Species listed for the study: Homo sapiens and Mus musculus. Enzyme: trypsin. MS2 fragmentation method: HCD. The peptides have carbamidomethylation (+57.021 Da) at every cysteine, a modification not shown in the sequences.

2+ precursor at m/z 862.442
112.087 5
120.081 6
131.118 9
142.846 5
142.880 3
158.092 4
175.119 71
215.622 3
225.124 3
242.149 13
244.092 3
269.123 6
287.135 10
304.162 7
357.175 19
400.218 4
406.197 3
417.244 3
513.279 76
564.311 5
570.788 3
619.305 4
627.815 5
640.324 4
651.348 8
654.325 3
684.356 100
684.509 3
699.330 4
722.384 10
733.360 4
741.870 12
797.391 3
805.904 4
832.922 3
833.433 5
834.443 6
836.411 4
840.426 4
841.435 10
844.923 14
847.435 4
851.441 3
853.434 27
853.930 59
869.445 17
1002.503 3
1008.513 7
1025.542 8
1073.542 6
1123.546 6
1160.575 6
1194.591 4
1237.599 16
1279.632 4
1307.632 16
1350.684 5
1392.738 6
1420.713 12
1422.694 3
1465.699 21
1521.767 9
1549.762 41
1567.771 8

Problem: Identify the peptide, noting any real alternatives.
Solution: LQDLNDRFASFIER (0.99)

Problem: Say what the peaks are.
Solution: 112.087 [R-NH3 immonium] | 120.081 [F immonium] | 158.092 [y1-NH3] | 175.119 [y1] | 225.124 [b2-NH3] | 242.149 [b2] | 244.092 [internal QD] | 287.135 [y2-NH3] | 304.162 [y2] | 357.175 [b3] | 400.218 [y3-NH3] | 417.244 [y3] | 513.279 [y8++] | 564.311 [y4] | 570.788 [y9++] | 619.305 [y10-NH3++] | 627.815 [y10++] | 651.348 [y5] | 654.325 [b11++] | 684.356 [y11++] | 699.330 [b6] | 722.384 [y6] | 733.360 [y12-NH3++] | 741.870 [y12++] | 797.391 [y13-NH3++] | 805.904 [y13++] | 851.441 [y7-H2O] | 853.434 [parent-H2O++] | 853.930 [parent-NH3++] | 869.445 [y7] | 1002.503 [b8] | 1008.513 [y8-NH3] | 1025.542 [y8] | 1073.542 [b9] | 1123.546 [y9-NH3] | 1160.575 [b10] | 1237.599 [y10-NH3] | 1279.632 [a11] | 1307.632 [b11] | 1350.684 [y11-NH3] | 1420.713 [b12] | 1465.699 [y12-NH3] | 1521.767 [a13] | 1549.762 [b13]

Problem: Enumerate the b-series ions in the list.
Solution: b2, b3, b6, b8, b9, b10, b11, b12 and b13.

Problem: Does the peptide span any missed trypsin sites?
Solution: Total missed: 1 (after R7).

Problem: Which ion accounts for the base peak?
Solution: Assignment for m/z 684.356: y11++, i.e. the last 11 residues (LNDRFASFIER), charge 2+.

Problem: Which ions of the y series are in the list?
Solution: y1, y2, y3, y4, y5, y6, y7, y8, y9, y10, y11, y12 and y13.